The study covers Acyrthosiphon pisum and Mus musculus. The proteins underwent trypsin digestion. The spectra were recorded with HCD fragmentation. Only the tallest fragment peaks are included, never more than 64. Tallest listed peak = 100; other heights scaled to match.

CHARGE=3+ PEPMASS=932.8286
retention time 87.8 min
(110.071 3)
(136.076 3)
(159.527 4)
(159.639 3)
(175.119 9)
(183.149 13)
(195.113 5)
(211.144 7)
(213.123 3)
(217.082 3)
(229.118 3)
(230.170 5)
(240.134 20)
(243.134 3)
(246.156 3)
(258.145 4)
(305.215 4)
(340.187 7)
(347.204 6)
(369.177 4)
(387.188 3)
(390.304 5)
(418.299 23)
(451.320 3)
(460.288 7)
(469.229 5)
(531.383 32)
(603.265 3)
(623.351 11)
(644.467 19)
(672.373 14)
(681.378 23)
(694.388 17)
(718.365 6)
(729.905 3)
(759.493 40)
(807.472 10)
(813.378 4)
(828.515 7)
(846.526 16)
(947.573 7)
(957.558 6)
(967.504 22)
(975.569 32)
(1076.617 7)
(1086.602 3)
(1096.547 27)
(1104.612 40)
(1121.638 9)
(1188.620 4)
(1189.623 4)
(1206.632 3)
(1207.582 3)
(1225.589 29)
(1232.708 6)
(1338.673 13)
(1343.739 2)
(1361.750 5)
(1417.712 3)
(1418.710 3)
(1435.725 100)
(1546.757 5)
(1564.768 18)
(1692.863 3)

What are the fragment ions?
136.076 is imm Y | 175.119 is y1 | 183.149 is int. PL-CO | 211.144 is int. PL | 217.082 is int. SE | 229.118 is int. LD | 243.134 is int. LE | 246.156 is y2 | 305.215 is tag ion | 340.187 is int. EPL | 347.204 is y3 | 460.288 is y4 | 469.229 is int. EPLE | 623.351 is y5 | 672.373 is b9-H2O 2+ | 681.378 is b9 2+ | 694.388 is y6 | 718.365 is y12 2+ | 729.905 is b10 2+ | 807.472 is y7 | 967.504 is y8 | 1096.547 is y9 | 1207.582 is y10-H2O | 1225.589 is y10 | 1232.708 is b8 | 1338.673 is y11 | 1343.739 is b9-H2O | 1361.750 is b9 | 1417.712 is y12-H2O | 1418.710 is y12-NH3 | 1435.725 is y12 | 1546.757 is y13-H2O | 1564.768 is y13

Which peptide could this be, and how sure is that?
LILDSEEK[+304.2071]EPLEEC[+57.0215]LAYLTAR
How sure: very strong

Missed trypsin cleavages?
1, namely after K8.

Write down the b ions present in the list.
b8, b9 and b10.

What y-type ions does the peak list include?
y1, y2, y3, y4, y5, y6, y7, y8, y9, y10, y11, y12 and y13.